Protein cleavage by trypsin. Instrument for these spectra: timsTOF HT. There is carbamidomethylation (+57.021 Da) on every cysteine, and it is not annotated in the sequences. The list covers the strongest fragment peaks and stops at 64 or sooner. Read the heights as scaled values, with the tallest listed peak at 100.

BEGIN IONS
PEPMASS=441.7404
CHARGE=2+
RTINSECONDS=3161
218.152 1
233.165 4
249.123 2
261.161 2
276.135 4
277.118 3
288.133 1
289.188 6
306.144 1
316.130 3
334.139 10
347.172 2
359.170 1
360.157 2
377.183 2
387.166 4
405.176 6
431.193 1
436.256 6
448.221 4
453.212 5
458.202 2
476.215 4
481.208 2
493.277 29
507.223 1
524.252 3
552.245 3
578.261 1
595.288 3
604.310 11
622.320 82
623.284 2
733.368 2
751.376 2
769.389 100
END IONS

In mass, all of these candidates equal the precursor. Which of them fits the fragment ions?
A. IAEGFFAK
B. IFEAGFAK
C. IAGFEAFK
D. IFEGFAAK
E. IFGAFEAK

(D)

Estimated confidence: 99%
Ions assigned:
y2: 218.152
a2: 233.165
int FE-CO: 249.123
b2: 261.161
int GFA: 276.135
int FE: 277.118
y3: 289.188
int FEG-H2O: 316.130
int FEG: 334.139
int GFAA: 347.172
int EGFA: 405.176
y4: 436.256
int FEGF: 481.208
y5: 493.277
y6-H2O: 604.310
y6: 622.320
y7-H2O: 751.376
y7: 769.389